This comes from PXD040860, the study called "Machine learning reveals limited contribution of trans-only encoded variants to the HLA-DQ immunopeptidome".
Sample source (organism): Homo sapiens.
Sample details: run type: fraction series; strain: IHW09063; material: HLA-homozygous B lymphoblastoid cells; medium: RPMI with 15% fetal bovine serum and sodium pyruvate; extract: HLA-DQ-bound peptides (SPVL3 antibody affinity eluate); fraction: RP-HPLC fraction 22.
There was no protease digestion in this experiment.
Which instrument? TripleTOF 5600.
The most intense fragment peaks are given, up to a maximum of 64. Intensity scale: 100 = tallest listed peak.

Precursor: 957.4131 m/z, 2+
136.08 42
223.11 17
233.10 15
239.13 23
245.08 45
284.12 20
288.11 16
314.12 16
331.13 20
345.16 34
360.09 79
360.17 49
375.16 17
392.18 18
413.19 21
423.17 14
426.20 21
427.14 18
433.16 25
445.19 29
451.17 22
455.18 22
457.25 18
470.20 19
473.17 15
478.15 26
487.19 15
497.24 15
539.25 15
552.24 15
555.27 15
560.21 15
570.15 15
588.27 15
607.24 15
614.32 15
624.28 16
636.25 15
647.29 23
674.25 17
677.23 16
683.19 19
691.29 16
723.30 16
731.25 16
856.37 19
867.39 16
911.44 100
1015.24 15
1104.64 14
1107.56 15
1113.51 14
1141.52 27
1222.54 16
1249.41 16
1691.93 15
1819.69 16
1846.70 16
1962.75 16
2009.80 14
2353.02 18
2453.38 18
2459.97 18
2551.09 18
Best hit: DEDIYSGLSDQIDDTVE
ID confidence: probable
Could also be: none
Chemical formula: C79H120N18O37 | Calculated monoisotopic mass: 1912.8062 Da | Precursor mass error: +2.9 ppm | Intensity explained: 23% | Bonds covered: 6 of 16 | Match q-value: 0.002 | Stretches of unproven order: D1-E2, G7-Q11, I12-E17
Annotation:
691.29	y(6)
245.08	b(2)
360.09	b(3)
473.17	b(4)
636.25	b(5)
723.30	b(6)
445.19	y(4)-H2O
560.21	y(5)-H2O
455.18	b(4)-H2O
392.18	internal DIY
136.08	imm(Y)